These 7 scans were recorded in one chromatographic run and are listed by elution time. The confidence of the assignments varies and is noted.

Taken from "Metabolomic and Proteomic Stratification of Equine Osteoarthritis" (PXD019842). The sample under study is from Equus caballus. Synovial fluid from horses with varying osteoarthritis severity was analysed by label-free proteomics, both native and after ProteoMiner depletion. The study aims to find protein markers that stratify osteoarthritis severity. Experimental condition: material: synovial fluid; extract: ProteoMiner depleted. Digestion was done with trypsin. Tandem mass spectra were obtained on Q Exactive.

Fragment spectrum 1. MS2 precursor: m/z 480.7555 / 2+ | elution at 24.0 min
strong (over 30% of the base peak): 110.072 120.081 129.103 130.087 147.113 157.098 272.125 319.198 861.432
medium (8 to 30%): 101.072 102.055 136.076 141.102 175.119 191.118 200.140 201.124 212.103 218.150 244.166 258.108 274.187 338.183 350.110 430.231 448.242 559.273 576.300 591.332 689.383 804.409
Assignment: VGDLQETAK [0.99]
Peak labels: 101.07 (Q immonium); 102.06 (E immonium); 129.10 (a2); 130.09 (y1-NH3); 147.11 (y1); 157.10 (b2); 200.14 (y2-H2O); 201.12 (y2-NH3); 218.15 (y2); 258.11 (int. QE); 272.13 (b3); 319.20 (y3); 430.23 (y4-H2O); 448.24 (y4); 559.27 (y5-NH3); 576.30 (y5); 689.38 (y6); 804.41 (y7); 861.43 (y8)

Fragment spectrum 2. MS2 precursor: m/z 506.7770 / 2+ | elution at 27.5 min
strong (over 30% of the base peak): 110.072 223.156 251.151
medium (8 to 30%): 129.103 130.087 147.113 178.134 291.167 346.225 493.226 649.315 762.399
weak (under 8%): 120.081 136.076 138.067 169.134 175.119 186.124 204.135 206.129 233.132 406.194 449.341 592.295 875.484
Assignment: HLLGVSDSGK [0.99]
Peak labels: 110.07 (H immonium); 129.10 (y1-H2O); 130.09 (y1-NH3); 147.11 (y1); 186.12 (y2-H2O); 204.14 (y2); 223.16 (a2); 251.15 (b2); 291.17 (y3); 346.23 (b3-H2O); 406.19 (y4); 493.23 (y5); 592.30 (y6); 649.32 (y7); 762.40 (y8); 875.48 (y9)

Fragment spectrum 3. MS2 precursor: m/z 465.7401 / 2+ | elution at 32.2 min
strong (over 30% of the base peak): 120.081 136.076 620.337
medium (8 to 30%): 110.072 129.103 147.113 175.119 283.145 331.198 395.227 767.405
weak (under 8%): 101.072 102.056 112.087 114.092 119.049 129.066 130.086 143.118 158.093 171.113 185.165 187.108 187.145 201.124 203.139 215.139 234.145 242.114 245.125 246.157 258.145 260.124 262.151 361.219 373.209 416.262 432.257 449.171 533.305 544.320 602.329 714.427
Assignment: YFSTAVSR [0.99]
Peak labels: 112.09 (R-NH3 immonium); 120.08 (F immonium); 136.08 (Y immonium); 143.12 (int. AV-CO); 158.09 (y1-NH3); 171.11 (int. AV); 175.12 (y1); 187.11 (int. VS); 242.11 (int. STA-H2O); 245.13 (y2-NH3); 258.15 (int. AVS); 260.12 (int. STA); 262.15 (y2); 283.15 (a2); 361.22 (y3); 432.26 (y4); 533.31 (y5); 602.33 (y6-H2O); 620.34 (y6); 767.41 (y7)

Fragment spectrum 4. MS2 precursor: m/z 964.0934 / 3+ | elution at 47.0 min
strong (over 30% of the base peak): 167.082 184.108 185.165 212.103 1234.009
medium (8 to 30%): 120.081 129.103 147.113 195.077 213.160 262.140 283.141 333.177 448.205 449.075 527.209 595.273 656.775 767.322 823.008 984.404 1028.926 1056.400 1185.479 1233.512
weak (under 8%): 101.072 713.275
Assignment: LVPNPGQEDADRDGVGDVC(cam)Q(deam)GDFDADK [0.75] / LVPNPGQEDADRDGVGDVC(cam)QGDFDADK as its M+1 isotope [0.05] / LVPNPGQ(deam)EDADRDGVGDVC(cam)QGDFDADK [0.05]
Peak labels, taking the likeliest candidate: 101.07 (Q immonium); 120.08 (F immonium); 129.10 (y1-H2O); 147.11 (y1); 184.11 (int. PN-CO); 185.17 (a2); 212.10 (int. PN); 213.16 (b2); 262.14 (y2); 283.14 (int. PGQ); 333.18 (y3); 448.21 (y4); 527.21 (int. PGQED); 595.27 (y5); 767.32 (y7); 1056.40 (y9); 1185.48 (y22^2+); 1234.01 (y23^2+)

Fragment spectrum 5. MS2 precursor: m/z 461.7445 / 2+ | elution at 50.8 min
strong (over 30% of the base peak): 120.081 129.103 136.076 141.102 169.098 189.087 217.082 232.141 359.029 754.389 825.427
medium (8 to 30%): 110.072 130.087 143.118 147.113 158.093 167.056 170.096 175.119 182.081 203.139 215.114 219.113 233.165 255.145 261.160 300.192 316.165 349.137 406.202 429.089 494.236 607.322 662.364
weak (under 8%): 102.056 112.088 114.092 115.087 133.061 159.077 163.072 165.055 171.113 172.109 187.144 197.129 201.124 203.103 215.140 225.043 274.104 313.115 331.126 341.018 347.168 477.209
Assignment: PAFIFDGR [0.99]
Peak labels: 112.09 (R-NH3 immonium); 120.08 (F immonium); 141.10 (a2); 158.09 (y1-NH3); 169.10 (b2); 175.12 (y1); 215.11 (y2-NH3); 219.11 (int. AF); 232.14 (y2); 233.17 (int. FI-CO); 261.16 (int. FI); 316.17 (b3); 347.17 (y3); 477.21 (y4-NH3); 494.24 (y4); 607.32 (y5); 754.39 (y6); 825.43 (y7)

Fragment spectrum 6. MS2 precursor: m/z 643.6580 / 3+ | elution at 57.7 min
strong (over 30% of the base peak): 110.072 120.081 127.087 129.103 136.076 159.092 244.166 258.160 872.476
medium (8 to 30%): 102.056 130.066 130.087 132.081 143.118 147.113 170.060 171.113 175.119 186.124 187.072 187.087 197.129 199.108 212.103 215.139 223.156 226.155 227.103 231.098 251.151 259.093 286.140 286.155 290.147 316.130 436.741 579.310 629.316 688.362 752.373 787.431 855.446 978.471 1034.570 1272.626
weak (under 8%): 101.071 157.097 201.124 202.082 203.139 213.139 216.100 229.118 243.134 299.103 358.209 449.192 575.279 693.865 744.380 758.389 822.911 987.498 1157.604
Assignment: VWEELDGLDPNRFNPK [0.98]
Peak labels: 102.06 (E immonium); 120.08 (F immonium); 129.10 (y1-H2O); 130.09 (y1-NH3); 147.11 (y1); 159.09 (W immonium); 226.16 (y2-H2O); 244.17 (y2); 258.16 (a2); 286.14 (int. LDG); 286.16 (b2); 358.21 (y3); 436.74 (y7^2+); 579.31 (y10^2+); 629.32 (int. PNRFN); 758.39 (y6-NH3); 855.45 (y7-NH3); 872.48 (y7); 987.50 (y8); 1157.60 (y10); 1272.63 (y11)

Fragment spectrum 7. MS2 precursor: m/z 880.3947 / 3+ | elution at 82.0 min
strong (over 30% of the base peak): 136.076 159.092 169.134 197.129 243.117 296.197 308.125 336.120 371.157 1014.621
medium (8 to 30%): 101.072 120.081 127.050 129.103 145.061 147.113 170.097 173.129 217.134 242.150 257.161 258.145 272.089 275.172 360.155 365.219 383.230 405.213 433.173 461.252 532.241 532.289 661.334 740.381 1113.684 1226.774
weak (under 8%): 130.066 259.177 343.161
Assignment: (cam)-DYPVVSIEDPFDQDDWEAWQK [0.35]
Peak labels: 101.07 (Q immonium); 120.08 (F immonium); 129.10 (y1-H2O); 136.08 (Y immonium); 145.06 (a1); 147.11 (y1); 159.09 (W immonium); 169.13 (int. PV-CO); 197.13 (int. PV); 257.16 (y2-H2O); 258.15 (y2-NH3); 275.17 (y2); 296.20 (int. PVV); 308.13 (a2); 336.12 (b2); 360.16 (int. DPF); 383.23 (int. PVVS); 433.17 (b3); 461.25 (y3); 532.24 (b4); 532.29 (y4); 661.33 (y5)